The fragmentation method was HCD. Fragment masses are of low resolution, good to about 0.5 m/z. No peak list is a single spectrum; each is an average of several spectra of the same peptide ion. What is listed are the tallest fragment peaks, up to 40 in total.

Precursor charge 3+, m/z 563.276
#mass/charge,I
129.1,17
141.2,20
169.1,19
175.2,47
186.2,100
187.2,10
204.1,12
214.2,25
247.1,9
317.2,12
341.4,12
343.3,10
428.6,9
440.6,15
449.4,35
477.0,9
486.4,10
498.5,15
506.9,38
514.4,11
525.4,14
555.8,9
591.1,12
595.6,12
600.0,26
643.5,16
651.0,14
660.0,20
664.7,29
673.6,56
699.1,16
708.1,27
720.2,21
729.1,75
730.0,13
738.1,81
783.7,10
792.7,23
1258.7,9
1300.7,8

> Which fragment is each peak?
175.2 [y1], 186.2 [a2], 214.2 [b2], 341.4 [y5++], 343.3 [b3], 428.6 [y3], 449.4 [y7++ or y11+++], 506.9 [y8++], 525.4 [y4], 600.0 [y10++], 673.6 [y11++], 729.1 [y12-H2O++], 738.1 [y12++]

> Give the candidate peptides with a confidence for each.
NVEFADDSERPPRR
P(correct): 99%
Alternative assignments: none

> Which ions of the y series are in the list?
y1, y3, y4, y5, y8, y10, y11 and y12.

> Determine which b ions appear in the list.
b2 and b3.

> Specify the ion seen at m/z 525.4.
Identity of m/z 525.4: y4 - the last 4 residues (PPRR), charge 1+.